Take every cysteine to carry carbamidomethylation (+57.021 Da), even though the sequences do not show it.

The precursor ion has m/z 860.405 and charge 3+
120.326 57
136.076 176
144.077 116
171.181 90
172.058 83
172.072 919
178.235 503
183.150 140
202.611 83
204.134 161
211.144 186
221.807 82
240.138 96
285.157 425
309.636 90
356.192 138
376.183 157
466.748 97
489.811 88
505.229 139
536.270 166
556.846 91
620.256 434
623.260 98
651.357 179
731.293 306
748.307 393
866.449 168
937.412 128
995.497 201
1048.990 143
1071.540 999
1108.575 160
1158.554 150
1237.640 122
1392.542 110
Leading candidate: [Carbamyl]-QLAEPSHWDSLNSPLIQDEGDGK - low
Measured neutral mass: 2578.193 Da
Matched peaks:
y2: 204.134
y4: 376.183
y5: 505.229
y6: 620.256
y7: 748.307
y10: 1071.540
y10^2: 536.270
y11: 1158.554
b1: 172.072
b2: 285.157
b3: 356.192
y7-NH3: 731.293
a1: 144.077
internal-PL-CO: 183.150
internal-PL: 211.144
internal-PSHWD: 623.260

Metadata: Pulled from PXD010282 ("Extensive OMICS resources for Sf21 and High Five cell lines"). The study covers Spodoptera frugiperda and Trichoplusia ni. Sample details: strain: High Five; material: cells; extract: tryptic peptides, high pH reversed-phase prefractionated; method: MaxQuant Andromeda peak list, HCD FTMS. The digestion used trypsin. Fragments with a clear isotope pattern were recalculated as singly charged ions.